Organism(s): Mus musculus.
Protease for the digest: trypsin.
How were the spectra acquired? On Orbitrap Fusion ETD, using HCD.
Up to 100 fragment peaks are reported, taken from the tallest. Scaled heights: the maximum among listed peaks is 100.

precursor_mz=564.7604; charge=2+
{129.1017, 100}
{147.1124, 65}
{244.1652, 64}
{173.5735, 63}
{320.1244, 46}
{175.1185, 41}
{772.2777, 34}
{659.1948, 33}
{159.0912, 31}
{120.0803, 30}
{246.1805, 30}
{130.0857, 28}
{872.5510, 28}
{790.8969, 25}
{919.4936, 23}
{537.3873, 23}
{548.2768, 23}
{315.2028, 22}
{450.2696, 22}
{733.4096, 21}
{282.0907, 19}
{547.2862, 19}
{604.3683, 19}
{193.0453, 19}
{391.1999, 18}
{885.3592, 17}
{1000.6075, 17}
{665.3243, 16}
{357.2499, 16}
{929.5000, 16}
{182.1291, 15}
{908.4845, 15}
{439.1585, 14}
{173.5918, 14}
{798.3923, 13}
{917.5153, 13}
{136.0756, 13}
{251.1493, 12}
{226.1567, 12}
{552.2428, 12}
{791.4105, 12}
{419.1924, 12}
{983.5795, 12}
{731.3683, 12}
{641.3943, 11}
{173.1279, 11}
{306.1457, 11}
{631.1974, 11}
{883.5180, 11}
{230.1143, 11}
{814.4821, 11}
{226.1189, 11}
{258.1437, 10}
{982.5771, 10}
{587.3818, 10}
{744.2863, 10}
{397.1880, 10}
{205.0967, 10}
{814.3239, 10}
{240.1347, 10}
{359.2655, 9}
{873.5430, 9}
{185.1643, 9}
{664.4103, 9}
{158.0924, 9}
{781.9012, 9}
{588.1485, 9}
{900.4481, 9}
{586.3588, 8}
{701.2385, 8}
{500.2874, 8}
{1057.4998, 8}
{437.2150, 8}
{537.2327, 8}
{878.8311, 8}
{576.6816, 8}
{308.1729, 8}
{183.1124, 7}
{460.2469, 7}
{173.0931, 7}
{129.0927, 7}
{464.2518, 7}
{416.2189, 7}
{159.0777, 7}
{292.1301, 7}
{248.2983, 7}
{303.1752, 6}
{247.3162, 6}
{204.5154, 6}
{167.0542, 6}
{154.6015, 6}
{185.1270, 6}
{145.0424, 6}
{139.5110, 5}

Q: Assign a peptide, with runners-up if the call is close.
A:
  AC(+45.99)DEGHIIPK 0.99

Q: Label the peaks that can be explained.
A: 129.10 = y1-H2O, 130.09 = y1-NH3, 147.11 = y1, 193.05 = a2, 226.16 = y2-H2O, 244.17 = y2, 308.17 = internal GHI, 357.25 = y3, 437.22 = internal EGHI, 439.16 = internal DEGH, 631.20 = a6, 659.19 = b6, 664.41 = y6, 744.29 = a7, 772.28 = b7, 885.36 = b8, 908.48 = y8